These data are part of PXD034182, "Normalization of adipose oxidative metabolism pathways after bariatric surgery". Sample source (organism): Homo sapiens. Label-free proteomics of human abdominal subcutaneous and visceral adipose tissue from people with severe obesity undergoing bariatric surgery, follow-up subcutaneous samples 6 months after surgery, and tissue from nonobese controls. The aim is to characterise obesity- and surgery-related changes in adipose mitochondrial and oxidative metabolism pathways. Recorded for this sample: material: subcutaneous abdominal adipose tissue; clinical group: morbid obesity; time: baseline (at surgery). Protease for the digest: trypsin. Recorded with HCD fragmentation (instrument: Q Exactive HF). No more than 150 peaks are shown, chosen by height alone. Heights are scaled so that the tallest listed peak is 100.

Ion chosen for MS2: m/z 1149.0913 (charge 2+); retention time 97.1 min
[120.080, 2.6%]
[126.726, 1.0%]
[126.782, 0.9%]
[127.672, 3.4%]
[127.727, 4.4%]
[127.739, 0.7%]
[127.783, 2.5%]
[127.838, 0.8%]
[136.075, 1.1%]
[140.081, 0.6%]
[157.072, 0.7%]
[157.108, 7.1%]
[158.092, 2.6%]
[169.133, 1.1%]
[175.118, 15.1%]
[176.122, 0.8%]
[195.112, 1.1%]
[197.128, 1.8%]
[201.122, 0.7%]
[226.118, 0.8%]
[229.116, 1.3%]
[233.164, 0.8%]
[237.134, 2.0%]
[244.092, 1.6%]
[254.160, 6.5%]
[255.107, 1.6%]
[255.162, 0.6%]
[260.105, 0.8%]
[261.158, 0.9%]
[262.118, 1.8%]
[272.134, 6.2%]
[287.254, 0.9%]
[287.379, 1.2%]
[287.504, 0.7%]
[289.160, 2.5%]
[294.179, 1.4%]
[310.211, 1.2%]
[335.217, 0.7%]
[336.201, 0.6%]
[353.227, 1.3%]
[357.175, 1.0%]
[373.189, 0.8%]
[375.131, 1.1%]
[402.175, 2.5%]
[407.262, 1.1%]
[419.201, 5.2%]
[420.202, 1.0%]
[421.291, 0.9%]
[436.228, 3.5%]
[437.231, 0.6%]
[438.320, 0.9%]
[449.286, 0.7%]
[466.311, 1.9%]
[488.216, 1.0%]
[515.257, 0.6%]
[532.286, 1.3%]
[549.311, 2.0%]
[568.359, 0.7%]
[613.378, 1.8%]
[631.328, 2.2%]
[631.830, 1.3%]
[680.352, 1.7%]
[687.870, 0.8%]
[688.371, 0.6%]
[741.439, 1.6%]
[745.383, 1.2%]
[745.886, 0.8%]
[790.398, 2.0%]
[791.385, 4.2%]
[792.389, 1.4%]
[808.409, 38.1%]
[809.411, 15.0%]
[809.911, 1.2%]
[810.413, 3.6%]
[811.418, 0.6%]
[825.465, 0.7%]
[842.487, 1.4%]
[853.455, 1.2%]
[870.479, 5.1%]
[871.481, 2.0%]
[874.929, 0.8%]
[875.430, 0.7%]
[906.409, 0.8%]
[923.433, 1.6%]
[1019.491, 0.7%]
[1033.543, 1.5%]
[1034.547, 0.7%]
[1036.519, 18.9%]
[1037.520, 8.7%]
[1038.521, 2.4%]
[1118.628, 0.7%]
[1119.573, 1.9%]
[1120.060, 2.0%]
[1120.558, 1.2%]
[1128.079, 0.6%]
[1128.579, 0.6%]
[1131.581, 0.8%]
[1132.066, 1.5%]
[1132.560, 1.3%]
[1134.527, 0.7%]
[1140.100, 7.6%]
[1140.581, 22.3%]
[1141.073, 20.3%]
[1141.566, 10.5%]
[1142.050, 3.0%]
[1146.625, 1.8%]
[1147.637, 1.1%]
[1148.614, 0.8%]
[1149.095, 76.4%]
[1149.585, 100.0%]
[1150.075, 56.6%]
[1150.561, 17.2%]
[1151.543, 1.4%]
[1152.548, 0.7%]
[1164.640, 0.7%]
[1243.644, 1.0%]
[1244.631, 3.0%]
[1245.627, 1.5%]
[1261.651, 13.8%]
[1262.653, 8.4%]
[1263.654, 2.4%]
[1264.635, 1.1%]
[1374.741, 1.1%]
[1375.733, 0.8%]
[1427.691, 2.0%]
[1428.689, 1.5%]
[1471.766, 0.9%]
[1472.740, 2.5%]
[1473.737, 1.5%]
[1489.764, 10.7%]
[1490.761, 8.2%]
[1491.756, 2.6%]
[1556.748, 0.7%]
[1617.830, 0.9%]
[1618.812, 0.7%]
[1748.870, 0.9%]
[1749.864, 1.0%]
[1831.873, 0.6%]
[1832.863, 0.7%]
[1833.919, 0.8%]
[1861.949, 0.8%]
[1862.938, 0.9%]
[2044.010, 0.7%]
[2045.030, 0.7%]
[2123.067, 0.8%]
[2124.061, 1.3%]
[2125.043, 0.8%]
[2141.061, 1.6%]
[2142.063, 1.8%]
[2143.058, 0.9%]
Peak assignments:
120.080 → imm(F)
136.075 → imm(Y)
157.108 → y1-H2O+
158.092 → y1-NH3+
169.133 → int. PV-CO
175.118 → y1+
176.122 → y1+ isotope
197.128 → int. PV
201.122 → int. LD-CO
229.116 → int. LD
233.164 → int. LF-CO
237.134 → b2-NH3+
244.092 → int. DQ
254.160 → b2+
255.162 → b2+ isotope
260.105 → int. QM
261.158 → int. LF
262.118 → int. FN
272.134 → y2-NH3+
289.160 → y2+
310.211 → int. PVL
335.217 → b3-H2O+
336.201 → b3-NH3+
353.227 → b3+
357.175 → int. IDQ
373.189 → int. QMI
375.131 → int. DQM
419.201 → y3-NH3+
420.202 → y3-NH3+ isotope
436.228 → y3+
437.231 → y3+ isotope
438.320 → a4+
449.286 → b4-NH3+
466.311 → b4+
488.216 → int. IDQM
532.286 → y4-NH3+
549.311 → y4+
613.378 → b5+
631.328 → b10++
631.830 → b10++ isotope
680.352 → y5+
687.870 → b11++
688.371 → b11++ isotope
741.439 → b6+
745.383 → b12++
745.886 → b12++ isotope
791.385 → y6-NH3+
792.389 → y6-NH3+ isotope
808.409 → y6+
809.411 → y6+ isotope
810.413 → y6+ 2nd isotope
811.418 → y6+ 3rd isotope
842.487 → a7+
853.455 → b7-NH3+
870.479 → b7+
871.481 → b7+ isotope
874.929 → b14++
875.430 → b14++ isotope
906.409 → y7-NH3+
923.433 → y7+
1019.491 → y8-NH3+
1033.543 → b8+
1034.547 → b8+ isotope
1036.519 → y8+
1037.520 → y8+ isotope
1038.521 → y8+ 2nd isotope
1118.628 → a9+
1134.527 → y9-NH3+
1140.581 → precursor-NH3++
1141.073 → precursor-NH3++ isotope
1141.566 → precursor-NH3++ 2nd isotope
1146.625 → b9+
1147.637 → b9+ isotope
1151.543 → y9+
1152.548 → y9+ isotope
1243.644 → b10-H2O+
1244.631 → b10-NH3+
1245.627 → b10-NH3+ isotope
1261.651 → b10+
1262.653 → b10+ isotope
1263.654 → b10+ 2nd isotope
1264.635 → y10+
1374.741 → b11+
1375.733 → b11+ isotope
1427.691 → y11+
1428.689 → y11+ isotope
1472.740 → b12-NH3+
1473.737 → b12-NH3+ isotope
1489.764 → b12+
1490.761 → b12+ isotope
1491.756 → b12+ 2nd isotope
1617.830 → b13+
1748.870 → b14+
1749.864 → b14+ isotope
1831.873 → y14+
1832.863 → y14+ isotope
1861.949 → b15+
1862.938 → b15+ isotope
2044.010 → y16+
2045.030 → y16+ isotope
2123.067 → b17+
2124.061 → b17+ isotope
2141.061 → y17+
2142.063 → y17+ isotope
2143.058 → y17+ 2nd isotope
Peptide call: RPVLFQEYLDIDQMIFNR (confidence 99%)
Mods: none | Theoretical neutral mass: 2296.1674 Da | Precursor error: +0.3 ppm | Explained intensity: 52% | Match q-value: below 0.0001 | Species: Homo sapiens | Observed mass: 2296.168 Da